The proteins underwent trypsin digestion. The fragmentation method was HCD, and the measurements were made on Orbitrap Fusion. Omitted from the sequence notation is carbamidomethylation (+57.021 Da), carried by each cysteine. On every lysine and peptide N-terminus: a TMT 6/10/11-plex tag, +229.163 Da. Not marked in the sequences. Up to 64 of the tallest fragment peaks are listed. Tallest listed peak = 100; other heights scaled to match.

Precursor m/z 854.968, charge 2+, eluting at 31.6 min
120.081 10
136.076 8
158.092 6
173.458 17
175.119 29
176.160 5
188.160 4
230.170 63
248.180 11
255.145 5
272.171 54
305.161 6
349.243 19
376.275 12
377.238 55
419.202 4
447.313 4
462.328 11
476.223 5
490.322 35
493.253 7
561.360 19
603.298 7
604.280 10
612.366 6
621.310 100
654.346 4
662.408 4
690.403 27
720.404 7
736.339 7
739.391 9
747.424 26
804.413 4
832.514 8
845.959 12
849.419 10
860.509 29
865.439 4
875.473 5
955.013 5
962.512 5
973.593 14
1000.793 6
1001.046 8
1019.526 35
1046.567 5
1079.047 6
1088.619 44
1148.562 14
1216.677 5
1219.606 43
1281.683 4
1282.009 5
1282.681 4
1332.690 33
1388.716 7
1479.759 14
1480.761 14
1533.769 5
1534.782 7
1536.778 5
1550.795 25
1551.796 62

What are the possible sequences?
FIAEGIIDQGGGFR (confidence 0.99)

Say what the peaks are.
{"120.081": "F immonium", "158.092": "y1-NH3", "175.119": "y1", "230.170": "cleaved tag", "305.161": "y2-NH3", "349.243": "a1", "377.238": "b1", "419.202": "y4-NH3", "462.328": "a2", "476.223": "y5-NH3", "490.322": "b2", "493.253": "y5", "561.360": "b3", "604.280": "y6-NH3", "621.310": "y6", "662.408": "a4", "690.403": "b4", "736.339": "y7", "747.424": "b5", "832.514": "a6", "845.959": "p-H2O^2", "849.419": "y8", "860.509": "b6", "962.512": "y9", "973.593": "b7", "1019.526": "y10", "1088.619": "b8", "1148.562": "y11", "1216.677": "b9", "1219.606": "y12", "1332.690": "y13"}

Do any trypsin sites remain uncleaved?
Zero.

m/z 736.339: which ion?
That peak, m/z 736.339, is y7: the last 7 residues (DQGGGFR), charge 1+.